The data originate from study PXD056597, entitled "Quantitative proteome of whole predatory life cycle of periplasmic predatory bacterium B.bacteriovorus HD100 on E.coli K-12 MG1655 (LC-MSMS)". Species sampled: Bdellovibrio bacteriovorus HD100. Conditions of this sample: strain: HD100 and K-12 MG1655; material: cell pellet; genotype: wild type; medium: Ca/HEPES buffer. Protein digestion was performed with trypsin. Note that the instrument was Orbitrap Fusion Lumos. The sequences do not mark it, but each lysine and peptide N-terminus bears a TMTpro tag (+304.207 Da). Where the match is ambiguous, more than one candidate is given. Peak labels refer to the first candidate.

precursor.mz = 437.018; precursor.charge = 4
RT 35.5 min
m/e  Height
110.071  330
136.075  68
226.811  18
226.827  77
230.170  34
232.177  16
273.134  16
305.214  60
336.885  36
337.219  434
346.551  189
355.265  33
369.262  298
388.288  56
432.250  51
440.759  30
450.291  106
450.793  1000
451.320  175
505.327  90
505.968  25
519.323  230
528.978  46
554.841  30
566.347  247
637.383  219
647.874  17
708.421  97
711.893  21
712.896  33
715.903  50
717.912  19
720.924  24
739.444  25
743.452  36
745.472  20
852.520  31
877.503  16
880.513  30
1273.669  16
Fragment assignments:
- 450.793: b2 2+
- 110.071: immonium H
- 369.262: b1 2+
- 566.347: y2
- 519.323: b3 2+
- 637.383: y3
- 346.551: b3 3+
- 451.320: y1
- 708.421: y4
- 136.075: immonium Y
- 305.214: cleaved tag
- 432.250: b6 3+
- 554.841: b4 2+
- 647.874: b6 2+
Suggested sequence: KYHAADK (0.99)
PTMs: only the fixed ones; Theoretical neutral mass: 1744.0453 Da; Share of listed intensity explained: 69%; Bonds covered: 6 of 6; Source protein: DNA recombination protein rmuC (Bd0545, Q6MQC9); Location: 269-275; Species: Bdellovibrio bacteriovorus; Precursor neutral mass: 1744.043 Da; Residues whose order the peaks leave open: none